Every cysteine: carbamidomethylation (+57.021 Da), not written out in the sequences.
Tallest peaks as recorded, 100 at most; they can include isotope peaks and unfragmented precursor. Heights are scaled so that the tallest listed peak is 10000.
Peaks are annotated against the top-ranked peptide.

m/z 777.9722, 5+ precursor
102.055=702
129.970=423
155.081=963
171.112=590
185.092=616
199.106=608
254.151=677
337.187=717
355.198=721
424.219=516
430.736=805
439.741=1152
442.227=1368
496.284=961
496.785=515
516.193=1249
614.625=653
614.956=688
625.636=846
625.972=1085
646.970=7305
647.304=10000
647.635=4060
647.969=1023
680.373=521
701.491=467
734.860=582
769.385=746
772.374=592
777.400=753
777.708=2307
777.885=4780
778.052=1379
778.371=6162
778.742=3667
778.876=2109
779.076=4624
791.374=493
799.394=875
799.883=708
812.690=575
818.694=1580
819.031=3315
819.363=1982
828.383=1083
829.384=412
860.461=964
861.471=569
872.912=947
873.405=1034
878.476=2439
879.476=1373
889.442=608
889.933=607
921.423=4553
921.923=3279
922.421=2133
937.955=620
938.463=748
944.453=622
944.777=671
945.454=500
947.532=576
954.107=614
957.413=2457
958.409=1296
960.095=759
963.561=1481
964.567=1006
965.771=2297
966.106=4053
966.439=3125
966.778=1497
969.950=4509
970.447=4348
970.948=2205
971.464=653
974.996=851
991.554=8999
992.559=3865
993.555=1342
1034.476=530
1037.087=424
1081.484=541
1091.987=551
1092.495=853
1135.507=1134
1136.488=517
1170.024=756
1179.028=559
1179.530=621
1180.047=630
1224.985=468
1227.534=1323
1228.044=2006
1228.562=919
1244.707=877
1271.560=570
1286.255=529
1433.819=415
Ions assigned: 734.860 [y13++], 799.394 [y14++], 872.912 [y15++], 921.423 [y16++], 614.625 [y16+++], 969.950 [y17++], 646.970 [y17+++], 1034.476 [y18++], 1091.987 [y19++], 1135.507 [y20++], 1179.028 [y21++], 1227.534 [y22++], 818.694 [y22+++], 965.771 [y27+++], 199.106 [b2], 680.373 [b6], 878.476 [b8], 439.741 [b8++], 991.554 [b9], 496.284 [b9++], 1244.707 [b12], 828.383 [y7-NH3], 647.304 [y11-NH3++], 937.955 [y17-CH4SO++], 1170.024 [y21-H2O++], 860.461 [b8-H2O], 430.736 [b8-H2O++], 171.112 [a2], 963.561 [a9], 155.081 [internal PG], 185.092 [internal SP], 254.151 [internal PGV], 355.198 [internal PGVT], 442.227 [internal PGVTS], 516.193 [internal PSSDE], 102.055 [imm(E)], 496.785 [b9++ isotope], 614.956 [y16+++ isotope], 819.031 [y22+++ isotope], 819.363 [y22+++ 2nd isotope], 829.384 [y7-NH3 isotope], 861.471 [b8-H2O isotope], 879.476 [b8 isotope], 921.923 [y16++ isotope], 922.421 [y16++ 2nd isotope], 938.463 [y17-CH4SO++ isotope], 964.567 [a9 isotope], 966.106 [y27+++ isotope], 966.439 [y27+++ 2nd isotope], 966.778 [y27+++ 3rd isotope], 970.447 [y17++ isotope], 970.948 [y17++ 2nd isotope], 992.559 [b9 isotope], 993.555 [b9 2nd isotope], 1092.495 [y19++ isotope], 1179.530 [y21++ isotope], 1228.044 [y22++ isotope]
Interpretation: TPPRDLPTIPGVTSPSSDEPPM[Oxidation]EASQSHLRNSPEDK [probable]
PTMs: oxidation on M22
Formula: C163H261N47O61S
Calculated mass: 3884.8487 Da
Mass error: -6.2 ppm
Matched intensity: 66%
Backbone bonds with an ion: 15 of 35
Protein: Eukaryotic translation initiation factor 4E-binding protein 1 (EIF4EBP1, Q13541)
Organism: Homo sapiens
Observed mass: 3884.825 Da

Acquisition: Derived from Homo sapiens. The enzyme used for digestion was trypsin. How were the ions fragmented? By HCD.